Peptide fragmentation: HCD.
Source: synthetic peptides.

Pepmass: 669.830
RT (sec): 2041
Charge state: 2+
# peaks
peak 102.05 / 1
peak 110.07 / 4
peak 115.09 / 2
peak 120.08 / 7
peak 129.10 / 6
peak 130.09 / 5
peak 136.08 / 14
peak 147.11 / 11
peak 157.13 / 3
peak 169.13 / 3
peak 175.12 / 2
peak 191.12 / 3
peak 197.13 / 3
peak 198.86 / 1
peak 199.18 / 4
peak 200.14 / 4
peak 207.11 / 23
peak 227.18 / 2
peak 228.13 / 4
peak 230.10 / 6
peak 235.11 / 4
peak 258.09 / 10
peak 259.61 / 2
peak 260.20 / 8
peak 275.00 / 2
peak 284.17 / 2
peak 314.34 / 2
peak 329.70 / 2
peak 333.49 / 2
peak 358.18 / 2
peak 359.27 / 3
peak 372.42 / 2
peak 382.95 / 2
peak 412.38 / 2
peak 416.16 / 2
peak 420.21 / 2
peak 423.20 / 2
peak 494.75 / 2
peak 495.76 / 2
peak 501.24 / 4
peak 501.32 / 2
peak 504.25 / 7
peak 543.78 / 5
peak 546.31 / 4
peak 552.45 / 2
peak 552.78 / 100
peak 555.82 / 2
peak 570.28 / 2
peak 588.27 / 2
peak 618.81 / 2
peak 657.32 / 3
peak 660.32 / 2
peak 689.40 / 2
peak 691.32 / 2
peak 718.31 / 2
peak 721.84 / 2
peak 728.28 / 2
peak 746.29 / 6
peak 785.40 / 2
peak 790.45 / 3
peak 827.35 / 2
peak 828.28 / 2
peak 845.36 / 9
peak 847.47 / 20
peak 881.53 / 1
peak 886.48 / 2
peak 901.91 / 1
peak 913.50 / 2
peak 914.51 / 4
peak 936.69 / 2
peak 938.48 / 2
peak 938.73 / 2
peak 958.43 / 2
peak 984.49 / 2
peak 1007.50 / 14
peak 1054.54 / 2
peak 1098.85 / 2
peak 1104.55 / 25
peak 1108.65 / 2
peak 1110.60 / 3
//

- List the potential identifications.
  AYPC[Carbamidomethyl]GTC[Carbamidomethyl]GLVLK
Assignment confidence: 0.99

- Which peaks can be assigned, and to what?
  129.10 is y1-H2O | 130.09 is y1-NH3 | 136.08 is imm. Y | 147.11 is y1 | 207.11 is a2 | 230.10 is int PC[Carbamidomethyl]-CO | 235.11 is b2 | 258.09 is int PC[Carbamidomethyl] | 260.20 is y2 | 359.27 is y3 | 416.16 is int PC[Carbamidomethyl]GT | 504.25 is y9²⁺ | 543.78 is y10-H2O²⁺ | 552.78 is y10²⁺ | 689.40 is y6 | 790.45 is y7 | 847.47 is y8 | 1007.50 is y9 | 1104.55 is y10